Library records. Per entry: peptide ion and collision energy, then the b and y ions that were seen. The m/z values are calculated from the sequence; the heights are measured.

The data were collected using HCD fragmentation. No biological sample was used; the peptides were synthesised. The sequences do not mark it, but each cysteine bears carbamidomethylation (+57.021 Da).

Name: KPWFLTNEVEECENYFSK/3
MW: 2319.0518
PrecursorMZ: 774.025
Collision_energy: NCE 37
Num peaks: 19
147.113 532 y1
226.155 332 b2
234.145 777 y2
381.213 749 y3
412.234 310 b3
508.764 100 b8^2
544.277 650 y4
559.303 507 b4
658.320 489 y5
672.387 498 b5
773.434 378 b6
787.362 378 y6
887.477 545 b7
947.393 452 y7
1016.520 999 b8
1076.435 362 y8
1115.588 161 b9
1205.478 455 y9
1244.631 120 b10

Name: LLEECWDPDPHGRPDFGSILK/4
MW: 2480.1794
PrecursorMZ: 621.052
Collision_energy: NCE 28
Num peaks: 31
147.113 130 y1
187.144 17 y3^2
227.175 372 b2
260.197 52 y2
356.218 71 b3
409.560 41 y11^3
441.910 676 y12^3
480.253 18 y13^3
485.261 41 b4
512.604 584 y14^3
545.306 140 y10^2
550.946 111 y15^3
612.972 50 y16^3
613.836 83 y11^2
645.291 31 b5
662.362 957 y12^2
664.403 54 y6
666.316 172 y17^3
709.330 42 y18^3
719.875 59 y13^2
752.344 67 y19^3
768.402 999 y14^2
790.039 51 y20^3
825.915 327 y15^2
831.371 27 b6
876.483 33 y8
918.955 217 y16^2
946.398 95 b7
998.970 92 y17^2
1054.960 21 b18^2
1158.477 28 b9

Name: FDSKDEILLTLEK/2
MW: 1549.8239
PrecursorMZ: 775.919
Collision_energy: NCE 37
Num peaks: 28
147.113 814 y1
263.103 723 b2
276.155 840 y2
350.135 117 b3
389.239 649 y3
418.195 24 b7^2
474.737 28 b8^2
478.230 72 b4
490.287 999 y4
531.279 22 b9^2
581.803 38 b10^2
593.257 323 b5
601.356 122 y10^2
603.371 526 y5
644.872 91 y11^2
702.385 49 y12^2
716.455 492 y6
722.299 334 b6
829.539 260 y7
835.383 555 b7
948.467 427 b8
958.582 213 y8
1061.551 81 b9
1073.609 596 y9
1162.599 54 b10
1201.704 61 y10
1288.736 65 y11
1403.763 20 y12

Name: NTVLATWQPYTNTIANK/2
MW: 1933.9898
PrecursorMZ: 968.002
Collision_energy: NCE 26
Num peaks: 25
147.113 25 y1
216.098 121 b2
261.156 55 y2
315.166 256 b3
332.193 142 y3
428.250 173 b4
445.277 39 y4
499.287 134 b5
546.325 39 y5
600.335 146 b6
660.367 49 y6
761.415 62 y7
786.414 48 b7
810.923 37 y14^2
860.457 26 y15^2
914.473 101 b8
924.479 37 y8
1021.531 999 y9
1149.590 318 y10
1335.669 291 y11
1436.717 262 y12
1490.727 8 b13
1507.754 163 y13
1603.812 21 b14
1620.838 85 y14

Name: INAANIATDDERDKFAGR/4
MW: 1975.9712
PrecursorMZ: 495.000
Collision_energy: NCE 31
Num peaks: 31
175.119 31 y1
225.627 9 y4^2
228.134 162 b2
232.140 15 y2
289.674 5 y5^2
299.171 91 b3
303.178 35 y3
326.842 14 y8^3
365.184 13 y9^3
370.208 48 b4
403.527 9 y10^3
425.238 47 y7^2
437.209 52 y11^3
460.888 42 y12^3
484.251 155 b5
489.759 321 y8^2
498.583 20 y13^3
536.597 12 y14^3
547.273 201 y9^2
560.276 12 y15^3
578.341 72 y5
583.955 15 y16^3
597.336 87 b6
604.786 176 y10^2
655.310 978 y11^2
690.829 999 y12^2
693.368 17 y6
747.371 241 y13^2
804.392 280 y14^2
839.911 210 y15^2
875.429 18 y16^2

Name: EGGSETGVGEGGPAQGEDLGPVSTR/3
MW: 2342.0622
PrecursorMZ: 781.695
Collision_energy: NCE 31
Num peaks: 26
175.119 161 y1
187.071 102 b2
244.093 81 b3
276.167 64 y2
280.164 108 y5^2
331.125 51 b4
363.199 265 y3
460.167 36 b5
462.267 54 y4
559.320 438 y5
616.341 999 y6
618.237 43 b7
663.836 110 y13^2
717.305 127 b8
729.425 381 y7
774.326 27 b9
813.890 22 y17^2
844.452 393 y8
960.391 25 b11
973.495 127 y9
1017.412 119 b12
1030.516 711 y10
1158.575 143 y11
1185.502 38 b14
1229.612 61 y12
1326.665 34 y13

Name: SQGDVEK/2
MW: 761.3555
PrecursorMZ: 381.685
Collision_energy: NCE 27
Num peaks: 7
147.113 273 y1
216.098 257 b2
276.155 191 y2
375.224 278 y3
490.251 46 y4
547.272 999 y5
675.331 34 y6

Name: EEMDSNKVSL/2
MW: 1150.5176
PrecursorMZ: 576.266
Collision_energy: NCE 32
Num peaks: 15
132.102 522 y1
219.134 999 y2
259.092 616 b2
318.202 17 y3
390.133 20 b3
446.297 154 y4
560.340 110 y5
592.192 18 b5
647.372 279 y6
706.235 26 b6
762.399 470 y7
834.330 64 b7
893.440 343 y8
933.398 170 b8
1020.430 47 b9

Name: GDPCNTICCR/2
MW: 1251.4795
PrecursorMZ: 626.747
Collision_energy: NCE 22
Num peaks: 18
173.056 11 b2
175.119 8 y1
335.150 11 y2
430.139 16 b4
492.196 10 y7^2
495.180 66 y3
540.723 999 y8^2
544.182 16 b5
598.236 12 y9^2
608.264 43 y4
645.230 22 b6
709.312 31 y5
758.314 24 b7
823.355 56 y6
918.344 6 b8
983.386 17 y7
1078.375 6 b9
1080.438 19 y8

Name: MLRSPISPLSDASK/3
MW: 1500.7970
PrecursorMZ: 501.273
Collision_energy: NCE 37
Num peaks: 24
147.113 392 y1
201.120 138 b3^2
234.145 320 y2
244.636 98 b4^2
245.132 76 b2
254.124 19 y5^2
293.163 793 b5^2
305.182 367 y3
359.193 612 y7^2
393.221 96 b7^2
401.233 235 b3
402.709 63 y8^2
420.209 166 y4
441.747 51 b8^2
488.265 435 b4
498.289 30 b9^2
507.241 999 y5
585.318 79 b5
620.325 646 y6
685.886 26 y13^2
698.402 460 b6
717.378 820 y7
785.434 380 b7
804.410 371 y8

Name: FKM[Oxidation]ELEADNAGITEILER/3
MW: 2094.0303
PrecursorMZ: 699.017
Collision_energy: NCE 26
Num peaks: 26
175.119 105 y1
212.107 20 b3^2
276.171 24 b2
304.162 80 y2
380.714 115 y6^2
417.246 116 y3
490.723 25 b8^2
530.330 219 y4
547.745 96 b9^2
552.249 21 b4
583.263 218 b10^2
611.774 99 b11^2
659.372 253 y5
665.333 78 b5
668.316 37 b12^2
718.840 29 b13^2
760.420 999 y6
794.375 80 b6
865.412 70 b7
873.504 179 y7
910.441 31 y16^2
930.525 481 y8
980.439 73 b8
1001.563 87 y9
1094.482 65 b9
1222.541 134 b11

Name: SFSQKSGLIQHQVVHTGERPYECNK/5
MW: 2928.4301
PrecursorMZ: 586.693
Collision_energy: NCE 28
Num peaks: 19
147.113 175 y1
235.108 531 b2
464.210 284 y11^3
530.256 79 y13^3
559.634 155 b15^3
576.759 160 y9^2
578.293 573 b5
618.629 999 y15^3
627.283 477 y10^2
661.315 455 y16^3
695.812 199 y11^2
699.009 263 y17^3
722.347 165 b7
745.346 191 y12^2
770.418 185 b14^2
784.722 353 y20^3
794.880 244 y13^2
827.420 223 y21^3
835.431 258 b8

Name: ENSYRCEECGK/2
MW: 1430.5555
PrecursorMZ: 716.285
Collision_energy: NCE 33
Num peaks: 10
147.113 271 y1
204.134 914 y2
364.165 999 y3
493.208 268 y4
594.742 303 y9^2
651.764 445 y10^2
939.362 279 b7
1068.405 794 b8
1228.436 338 b9
1285.457 465 b10